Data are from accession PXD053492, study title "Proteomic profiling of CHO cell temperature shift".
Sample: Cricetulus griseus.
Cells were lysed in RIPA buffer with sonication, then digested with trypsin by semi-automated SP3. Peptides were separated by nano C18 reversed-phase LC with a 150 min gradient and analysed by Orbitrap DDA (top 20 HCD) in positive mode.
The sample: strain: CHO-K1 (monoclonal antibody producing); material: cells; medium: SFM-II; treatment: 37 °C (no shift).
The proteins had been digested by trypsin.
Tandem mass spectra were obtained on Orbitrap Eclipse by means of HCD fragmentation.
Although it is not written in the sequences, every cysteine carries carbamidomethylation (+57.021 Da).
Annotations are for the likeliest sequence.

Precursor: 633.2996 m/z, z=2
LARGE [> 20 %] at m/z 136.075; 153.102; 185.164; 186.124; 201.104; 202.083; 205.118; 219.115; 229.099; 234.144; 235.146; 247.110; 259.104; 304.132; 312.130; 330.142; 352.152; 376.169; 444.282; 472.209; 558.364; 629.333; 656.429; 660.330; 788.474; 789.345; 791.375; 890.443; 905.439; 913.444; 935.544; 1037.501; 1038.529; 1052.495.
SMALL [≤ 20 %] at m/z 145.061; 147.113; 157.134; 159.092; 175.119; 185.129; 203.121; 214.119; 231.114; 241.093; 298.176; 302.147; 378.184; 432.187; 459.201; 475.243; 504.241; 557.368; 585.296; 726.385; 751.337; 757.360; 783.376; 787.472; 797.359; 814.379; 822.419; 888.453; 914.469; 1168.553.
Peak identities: 147.113 is y1; 201.104 is a2; 229.099 is b2; 376.169 is b3; 378.184 is int MFV; 475.243 is b4; 504.241 is y4; 585.296 is y5-H2O; 660.330 is y6; 791.375 is y7; 890.443 is y8; 1037.501 is y9; 1168.553 is y10
Shortlist: {"PMFVMGVNQDK": 0.99}
Modifications: none; Monoisotopic mass: 1264.5944 Da; Precursor mass error: -7.7 ppm; Matched intensity: 22%; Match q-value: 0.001; Precursor neutral mass: 1264.585 Da; Peptide ends: one end was not made by the enzyme; Order taken from the database: G6-V7, N8-D10